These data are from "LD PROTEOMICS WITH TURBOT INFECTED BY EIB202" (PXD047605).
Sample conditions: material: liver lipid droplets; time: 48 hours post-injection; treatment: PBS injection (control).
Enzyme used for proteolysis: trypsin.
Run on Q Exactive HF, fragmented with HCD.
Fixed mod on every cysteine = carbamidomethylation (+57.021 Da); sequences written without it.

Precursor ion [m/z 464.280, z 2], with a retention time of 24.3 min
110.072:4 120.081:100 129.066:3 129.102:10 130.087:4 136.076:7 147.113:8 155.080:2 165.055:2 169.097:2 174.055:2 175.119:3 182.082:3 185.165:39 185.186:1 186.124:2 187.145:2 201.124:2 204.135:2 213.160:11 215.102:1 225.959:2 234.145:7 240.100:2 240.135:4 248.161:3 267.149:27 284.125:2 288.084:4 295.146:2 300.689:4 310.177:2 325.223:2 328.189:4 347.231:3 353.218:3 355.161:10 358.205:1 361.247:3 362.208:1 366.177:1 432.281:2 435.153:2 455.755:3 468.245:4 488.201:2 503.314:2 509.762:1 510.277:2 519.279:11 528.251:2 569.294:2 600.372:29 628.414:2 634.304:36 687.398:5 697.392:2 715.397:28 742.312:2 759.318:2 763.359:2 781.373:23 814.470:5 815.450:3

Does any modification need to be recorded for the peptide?
The answer is no.

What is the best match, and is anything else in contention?
LVDPAAITK
Probability: 0.99
Next best: nothing close

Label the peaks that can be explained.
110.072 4 ?
120.081 100 ?
129.066 3 ?
129.102 10 y(1)-H2O
130.087 4 y(1)-NH3
136.076 7 ?
147.113 8 y(1)
155.080 2 ?
165.055 2 ?
169.097 2 ?
174.055 2 ?
175.119 3 ?
182.082 3 ?
185.165 39 a(2)
185.186 1 ?
186.124 2 ?
187.145 2 ?
201.124 2 ?
204.135 2 ?
213.160 11 b(2)
215.102 1 ?
225.959 2 ?
234.145 7 ?
240.100 2 ?
240.135 4 int. PAA
248.161 3 y(2)
267.149 27 ?
284.125 2 int. DPA
288.084 4 ?
295.146 2 ?
300.689 4 y(6)^2
310.177 2 b(3)-H2O
325.223 2 ?
328.189 4 b(3)
347.231 3 ?
353.218 3 int. PAAI
355.161 10 int. DPAA
358.205 1 y(7)^2
361.247 3 y(3)
362.208 1 ?
366.177 1 ?
432.281 2 y(4)
435.153 2 ?
455.755 3 ?
468.245 4 ?
488.201 2 ?
503.314 2 y(5)
509.762 1 ?
510.277 2 ?
519.279 11 ?
528.251 2 ?
569.294 2 ?
600.372 29 y(6)
628.414 2 ?
634.304 36 ?
687.398 5 ?
697.392 2 y(7)-H2O
715.397 28 y(7)
742.312 2 ?
759.318 2 ?
763.359 2 ?
781.373 23 ?
814.470 5 y(8)
815.450 3 ?
Apparently also in the isolation window: FFDGDLSK, 2+, precursor 464.73. Ions: 234.15 = y(2), 295.15 = b(2), 347.23 = y(3), 519.28 = y(5), 634.30 = y(6), 781.37 = y(7)